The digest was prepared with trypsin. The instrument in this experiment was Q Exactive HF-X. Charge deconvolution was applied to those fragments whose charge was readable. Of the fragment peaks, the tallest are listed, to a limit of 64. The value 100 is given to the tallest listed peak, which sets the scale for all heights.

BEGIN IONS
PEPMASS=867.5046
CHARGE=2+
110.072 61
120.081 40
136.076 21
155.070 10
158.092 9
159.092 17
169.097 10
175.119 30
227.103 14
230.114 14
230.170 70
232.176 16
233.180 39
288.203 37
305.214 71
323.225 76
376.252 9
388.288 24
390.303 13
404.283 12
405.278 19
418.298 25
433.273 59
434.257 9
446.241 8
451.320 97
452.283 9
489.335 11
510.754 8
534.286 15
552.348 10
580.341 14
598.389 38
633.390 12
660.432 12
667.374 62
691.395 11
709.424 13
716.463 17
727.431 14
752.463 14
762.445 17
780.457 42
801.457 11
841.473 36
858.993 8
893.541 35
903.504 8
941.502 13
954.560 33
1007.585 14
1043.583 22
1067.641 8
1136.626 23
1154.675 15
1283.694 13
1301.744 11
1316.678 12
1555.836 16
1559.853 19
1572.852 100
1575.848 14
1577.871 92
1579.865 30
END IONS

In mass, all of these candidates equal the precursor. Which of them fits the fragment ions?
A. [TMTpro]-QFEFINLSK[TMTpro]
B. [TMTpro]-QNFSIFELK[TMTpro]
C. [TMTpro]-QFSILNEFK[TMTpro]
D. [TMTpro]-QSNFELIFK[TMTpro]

Candidate C. Matched b and y ions: 6 for A, 4 for B, 16 for C and 6 for D.

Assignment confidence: secure, 99%
Peak labels: F immonium at 120.081, cleaved tag at 305.214, a1 at 405.278, b1 at 433.273, y1 at 451.320, a2 at 552.348, b2 at 580.341, y2 at 598.389, b3 at 667.374, y3-H2O at 709.424, y3 at 727.431, a4 at 752.463, b4-H2O at 762.445, b4 at 780.457, y4 at 841.473, precursor-NH3++ at 858.993, b5 at 893.541, y5 at 954.560, b6 at 1007.585, y6 at 1067.641, b7 at 1136.626, y7 at 1154.675, b8 at 1283.694, y8 at 1301.744